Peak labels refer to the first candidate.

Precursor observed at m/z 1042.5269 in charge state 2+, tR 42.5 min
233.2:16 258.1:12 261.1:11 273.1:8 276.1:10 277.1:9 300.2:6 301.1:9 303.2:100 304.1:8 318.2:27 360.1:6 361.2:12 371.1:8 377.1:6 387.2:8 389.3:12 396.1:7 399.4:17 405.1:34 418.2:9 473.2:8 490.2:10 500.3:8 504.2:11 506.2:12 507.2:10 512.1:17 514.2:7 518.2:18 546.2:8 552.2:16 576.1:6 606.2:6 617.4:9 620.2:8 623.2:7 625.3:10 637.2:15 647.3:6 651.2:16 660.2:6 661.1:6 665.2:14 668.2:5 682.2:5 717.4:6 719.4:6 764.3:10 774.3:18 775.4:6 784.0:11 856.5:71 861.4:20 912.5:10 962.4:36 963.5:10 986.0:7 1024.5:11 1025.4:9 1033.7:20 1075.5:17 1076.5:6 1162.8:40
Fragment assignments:
- a2, 233.2
- b2, 261.1
- b3-H2O, 300.2
- y2, 303.2
- b3, 318.2
- a4, 361.2
- b4-H2O, 371.1
- b4, 389.3
- y3, 418.2
- a5, 490.2
- b5-H2O, 500.3
- b5, 518.2
- y5, 546.2
- b6-H2O, 647.3
- y6, 660.2
- b6, 665.2
- y7, 717.4
- b7, 764.3
- y8, 774.3
- y8 isotope, 775.4
- y16^2+, 784.0
- y9, 861.4
- y19^2+, 912.5
- y10, 962.4
- y10 isotope, 963.5
- y20^2+, 986.0
- precursor-H2O^2+, 1033.7
- y11, 1075.5
- y11 isotope, 1076.5
Sequence: IFGAEFVGTSITSGGNGADKR
Confidence: 0.99
Not ruled out: -
Mods: none; Intensity explained: 50%; Bond coverage: 16 of 20; Source protein: Alkaline phosphatase D (phoD, P42251); Protein positions: 456-476; Organism: Bacillus subtilis; Order not shown by the fragments: G8-S10, G17-A18, K20-R21

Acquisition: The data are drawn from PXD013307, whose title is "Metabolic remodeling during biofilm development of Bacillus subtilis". The sample comes from Bacillus subtilis subsp. subtilis NCIB 3610 = ATCC 6051 = DSM 10. Protein cleavage by trypsin. Peptides were fragmented with HCD. Fragment m/z values are accurate only to about 0.5.